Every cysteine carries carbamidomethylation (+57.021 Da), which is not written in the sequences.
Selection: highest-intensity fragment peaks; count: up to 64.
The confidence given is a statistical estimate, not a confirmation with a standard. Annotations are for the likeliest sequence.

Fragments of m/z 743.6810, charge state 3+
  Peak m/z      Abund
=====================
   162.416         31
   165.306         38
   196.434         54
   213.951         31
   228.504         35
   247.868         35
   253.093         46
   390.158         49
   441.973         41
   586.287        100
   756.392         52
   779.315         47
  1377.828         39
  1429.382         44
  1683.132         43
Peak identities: 586.287 y4 | 756.392 y6 +AV | 253.093 b2 +HD | 779.315 b7-H2O | 390.158 b7-H2O++
Rank 1: HDPTNMTYISNQAAVYFEK
ID confidence: 0.60
Runners-up: -
Neutral mass: 2228.021 Da

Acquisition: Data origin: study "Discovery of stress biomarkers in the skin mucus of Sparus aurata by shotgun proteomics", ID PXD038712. The sample material stems from Sparus aurata. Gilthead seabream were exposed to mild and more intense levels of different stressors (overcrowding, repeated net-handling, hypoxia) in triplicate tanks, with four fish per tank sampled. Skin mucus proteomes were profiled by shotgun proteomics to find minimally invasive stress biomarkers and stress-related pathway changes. The sample: material: skin mucus; treatment: hypoxia. Digestion protease: trypsin. Acquired on Q Exactive.